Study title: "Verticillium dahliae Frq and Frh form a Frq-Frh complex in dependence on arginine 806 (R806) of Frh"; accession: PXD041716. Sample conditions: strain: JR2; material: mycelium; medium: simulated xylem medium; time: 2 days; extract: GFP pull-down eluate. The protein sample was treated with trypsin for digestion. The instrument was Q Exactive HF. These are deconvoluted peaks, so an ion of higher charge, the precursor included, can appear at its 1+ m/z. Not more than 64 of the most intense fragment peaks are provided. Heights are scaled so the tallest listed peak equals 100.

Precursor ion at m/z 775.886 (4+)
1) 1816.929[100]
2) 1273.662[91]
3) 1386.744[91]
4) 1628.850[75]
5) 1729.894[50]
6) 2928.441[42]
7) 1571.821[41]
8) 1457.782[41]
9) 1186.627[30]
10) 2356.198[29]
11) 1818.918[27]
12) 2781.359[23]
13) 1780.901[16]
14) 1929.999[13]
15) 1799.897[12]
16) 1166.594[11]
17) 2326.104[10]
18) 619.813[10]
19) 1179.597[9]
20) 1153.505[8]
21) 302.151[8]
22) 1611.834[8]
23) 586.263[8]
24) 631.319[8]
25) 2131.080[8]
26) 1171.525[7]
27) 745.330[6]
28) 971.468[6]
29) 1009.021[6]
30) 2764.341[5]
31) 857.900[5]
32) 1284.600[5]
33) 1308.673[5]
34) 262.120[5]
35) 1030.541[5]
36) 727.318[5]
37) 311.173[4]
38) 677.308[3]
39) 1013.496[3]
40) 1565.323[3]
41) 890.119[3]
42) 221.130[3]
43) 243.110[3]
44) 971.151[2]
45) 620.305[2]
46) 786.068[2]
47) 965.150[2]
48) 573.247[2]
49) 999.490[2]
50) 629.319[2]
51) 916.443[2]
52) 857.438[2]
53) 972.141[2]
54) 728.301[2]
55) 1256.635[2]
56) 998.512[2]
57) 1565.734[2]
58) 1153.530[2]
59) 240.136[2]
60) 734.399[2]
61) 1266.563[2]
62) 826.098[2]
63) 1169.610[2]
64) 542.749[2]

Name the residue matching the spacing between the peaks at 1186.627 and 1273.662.
Subtraction gives 87.035, which matches the residue mass of serine (S) (87.032).

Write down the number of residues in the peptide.
The peptide has 31 residues.

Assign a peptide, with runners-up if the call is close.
{"ATFNSSHPQNSLSTGNALSGVGSVRPGSSQR": 0.99}

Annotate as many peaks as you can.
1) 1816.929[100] [y19]
2) 1273.662[91] [y13]
3) 1386.744[91] [y14]
4) 1628.850[75] [y17]
5) 1729.894[50] [y18]
6) 2928.441[42] [y29]
7) 1571.821[41] [y16]
8) 1457.782[41] [y15]
9) 1186.627[30] [y12]
10) 2356.198[29] [y24]
11) 1818.918[27] [unassigned]
12) 2781.359[23] [y28]
13) 1780.901[16] [unassigned]
14) 1929.999[13] [y20]
15) 1799.897[12] [y19-NH3]
16) 1166.594[11] [unassigned]
17) 2326.104[10] [unassigned]
18) 619.813[10] [unassigned]
19) 1179.597[9] [unassigned]
20) 1153.505[8] [b11-H2O]
21) 302.151[8] [b3-H2O]
22) 1611.834[8] [y17-NH3]
23) 586.263[8] [b11++]
24) 631.319[8] [y6]
25) 2131.080[8] [y22]
26) 1171.525[7] [b11]
27) 745.330[6] [b7]
28) 971.468[6] [unassigned]
29) 1009.021[6] [y21++]
30) 2764.341[5] [y28-NH3]
31) 857.900[5] [b17++]
32) 1284.600[5] [b12]
33) 1308.673[5] [unassigned]
34) 262.120[5] [internal FN]
35) 1030.541[5] [y10]
36) 727.318[5] [b7-H2O]
37) 311.173[4] [unassigned]
38) 677.308[3] [b13-H2O++]
39) 1013.496[3] [unassigned]
40) 1565.323[3] [unassigned]
41) 890.119[3] [unassigned]
42) 221.130[3] [unassigned]
43) 243.110[3] [internal QN]
44) 971.151[2] [unassigned]
45) 620.305[2] [unassigned]
46) 786.068[2] [y24+++]
47) 965.150[2] [unassigned]
48) 573.247[2] [unassigned]
49) 999.490[2] [unassigned]
50) 629.319[2] [unassigned]
51) 916.443[2] [unassigned]
52) 857.438[2] [unassigned]
53) 972.141[2] [unassigned]
54) 728.301[2] [b7-NH3]
55) 1256.635[2] [y13-NH3]
56) 998.512[2] [unassigned]
57) 1565.734[2] [unassigned]
58) 1153.530[2] [unassigned]
59) 240.136[2] [unassigned]
60) 734.399[2] [unassigned]
61) 1266.563[2] [unassigned]
62) 826.098[2] [unassigned]
63) 1169.610[2] [y12-NH3]
64) 542.749[2] [b10++]

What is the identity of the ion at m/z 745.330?
The m/z 745.330 peak is b7, meaning the first 7 residues (ATFNSSH), charge 1+.

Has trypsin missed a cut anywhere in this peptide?
No site was missed.